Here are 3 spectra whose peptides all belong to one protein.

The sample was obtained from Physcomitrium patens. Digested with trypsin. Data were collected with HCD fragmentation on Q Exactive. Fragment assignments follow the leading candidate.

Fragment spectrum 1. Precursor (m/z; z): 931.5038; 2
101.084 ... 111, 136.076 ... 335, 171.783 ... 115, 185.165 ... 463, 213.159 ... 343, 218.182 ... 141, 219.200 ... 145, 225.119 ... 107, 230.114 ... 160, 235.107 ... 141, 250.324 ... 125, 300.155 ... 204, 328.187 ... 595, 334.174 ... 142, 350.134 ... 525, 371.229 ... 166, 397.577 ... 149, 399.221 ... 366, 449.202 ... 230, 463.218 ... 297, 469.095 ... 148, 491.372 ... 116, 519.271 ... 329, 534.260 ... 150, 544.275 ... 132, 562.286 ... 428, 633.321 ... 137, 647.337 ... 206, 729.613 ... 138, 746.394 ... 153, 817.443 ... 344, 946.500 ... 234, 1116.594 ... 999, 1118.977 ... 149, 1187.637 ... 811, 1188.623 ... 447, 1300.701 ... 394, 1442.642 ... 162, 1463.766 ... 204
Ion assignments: [(519.271, "y5"), (647.337, "y6"), (817.443, "y8"), (946.500, "y9"), (1187.637, "y12"), (1300.701, "y13"), (1463.766, "y14"), (213.159, "b2"), (328.187, "b3"), (399.221, "b4"), (562.286, "b5"), (746.394, "b7"), (1116.594, "b11"), (544.275, "b5-H2O"), (185.165, "a2"), (371.229, "a4"), (235.107, "internal-AY"), (300.155, "internal-IDA"), (350.134, "internal-DAY"), (463.218, "internal-IDAY"), (136.076, "immonium Y")]
Candidate peptides:
- VIDAYIAGLEAVQGDLSK: 99%

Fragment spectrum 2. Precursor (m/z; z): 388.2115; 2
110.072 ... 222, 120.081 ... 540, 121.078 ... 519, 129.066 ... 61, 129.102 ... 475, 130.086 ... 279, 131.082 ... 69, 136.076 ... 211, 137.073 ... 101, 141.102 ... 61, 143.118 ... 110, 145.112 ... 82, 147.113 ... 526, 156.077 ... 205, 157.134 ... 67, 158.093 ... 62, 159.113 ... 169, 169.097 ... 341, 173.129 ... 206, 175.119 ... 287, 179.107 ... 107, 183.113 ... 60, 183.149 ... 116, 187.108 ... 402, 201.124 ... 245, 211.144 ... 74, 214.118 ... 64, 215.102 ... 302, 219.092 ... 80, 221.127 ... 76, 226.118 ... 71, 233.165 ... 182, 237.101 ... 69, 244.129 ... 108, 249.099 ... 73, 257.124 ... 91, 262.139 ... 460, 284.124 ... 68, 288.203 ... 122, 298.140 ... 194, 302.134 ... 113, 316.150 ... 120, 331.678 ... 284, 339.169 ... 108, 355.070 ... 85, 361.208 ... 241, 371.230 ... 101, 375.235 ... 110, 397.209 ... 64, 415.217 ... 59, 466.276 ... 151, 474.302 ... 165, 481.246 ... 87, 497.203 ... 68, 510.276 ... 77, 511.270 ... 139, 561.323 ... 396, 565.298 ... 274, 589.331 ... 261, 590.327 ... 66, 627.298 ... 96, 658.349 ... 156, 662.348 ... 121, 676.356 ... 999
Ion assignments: [(147.113, "y1"), (262.139, "y2"), (361.208, "y3"), (561.323, "y5"), (676.356, "y6"), (215.102, "b2"), (302.134, "b3"), (415.217, "b4"), (129.102, "y1-H2O"), (130.086, "y1-NH3"), (244.129, "y2-H2O"), (284.124, "b3-H2O"), (397.209, "b4-H2O"), (187.108, "a2"), (298.140, "internal-DSL-H2O"), (316.150, "internal-DSL")]
Candidate peptides:
- VDSLVDK: 90%

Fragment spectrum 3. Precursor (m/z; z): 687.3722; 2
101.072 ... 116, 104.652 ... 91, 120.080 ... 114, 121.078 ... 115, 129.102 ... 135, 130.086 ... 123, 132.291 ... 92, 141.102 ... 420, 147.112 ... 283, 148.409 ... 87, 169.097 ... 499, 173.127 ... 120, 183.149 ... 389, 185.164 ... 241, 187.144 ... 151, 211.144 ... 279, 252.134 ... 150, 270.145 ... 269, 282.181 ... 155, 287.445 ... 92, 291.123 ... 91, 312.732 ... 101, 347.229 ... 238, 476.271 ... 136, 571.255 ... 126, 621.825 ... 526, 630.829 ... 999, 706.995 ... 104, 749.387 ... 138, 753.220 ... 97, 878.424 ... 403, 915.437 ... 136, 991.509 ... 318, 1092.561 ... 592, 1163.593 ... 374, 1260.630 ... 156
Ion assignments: [(147.112, "y1"), (347.229, "y3"), (476.271, "y4"), (749.387, "y6"), (878.424, "y7"), (991.509, "y8"), (1092.561, "y9"), (1163.593, "y10"), (630.829, "y11²⁺"), (211.144, "b2"), (282.181, "b3"), (129.102, "y1-H2O"), (130.086, "y1-NH3"), (621.825, "y11-H2O²⁺"), (183.149, "a2"), (141.102, "internal-PA-CO"), (169.097, "internal-PA"), (252.134, "internal-PAT-H2O"), (270.145, "internal-PAT")]
Candidate peptides:
- IPATLEC[Carbamidomethyl]IESIK: 99%

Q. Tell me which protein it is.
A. Uncharacterized protein (LOC112277892, A9T3H9).

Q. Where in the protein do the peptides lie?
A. IPATLECIESIK (212-223), VIDAYIAGLEAVQGDLSK (246-263), VDSLVDK (275-281).

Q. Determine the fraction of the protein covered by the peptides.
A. Residues covered: 37; residues in the protein: 438; coverage: 8%.